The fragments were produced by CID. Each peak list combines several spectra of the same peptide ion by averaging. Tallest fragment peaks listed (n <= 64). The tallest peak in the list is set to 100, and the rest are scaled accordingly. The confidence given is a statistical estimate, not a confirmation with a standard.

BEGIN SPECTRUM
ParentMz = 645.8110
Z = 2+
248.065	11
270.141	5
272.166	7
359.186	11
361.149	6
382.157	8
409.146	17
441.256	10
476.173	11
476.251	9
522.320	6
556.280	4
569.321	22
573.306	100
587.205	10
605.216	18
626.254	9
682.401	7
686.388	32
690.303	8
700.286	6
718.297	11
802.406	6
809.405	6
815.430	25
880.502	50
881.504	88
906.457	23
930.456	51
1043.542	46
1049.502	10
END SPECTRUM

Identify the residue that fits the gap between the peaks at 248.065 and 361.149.
A difference of 113.084 is observed; it matches leucine or isoleucine (L/I), residue mass 113.084.

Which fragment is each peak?
248.065 (b2) | 272.166 (y2) | 361.149 (b3) | 476.173 (b4) | 476.251 (y4) | 556.280 (y5-17) | 573.306 (y5) | 587.205 (b5-18) | 605.216 (b5) | 686.388 (y6) | 690.303 (a6) | 700.286 (b6-18) | 718.297 (b6) | 815.430 (y7) | 930.456 (y8) | 1043.542 (y9)

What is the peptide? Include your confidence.
SC[Carbamidomethyl]LDELPGFPR, very strong, 99%

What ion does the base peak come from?
m/z 573.306 = y5; the last 5 residues (PGFPR), charge 1+.

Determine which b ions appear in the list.
b2, b3, b4, b5 and b6.

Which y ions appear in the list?
y2, y4, y5, y6, y7, y8 and y9.

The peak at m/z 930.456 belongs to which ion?
m/z 930.456 represents y8, namely the last 8 residues (DELPGFPR), charge 1+.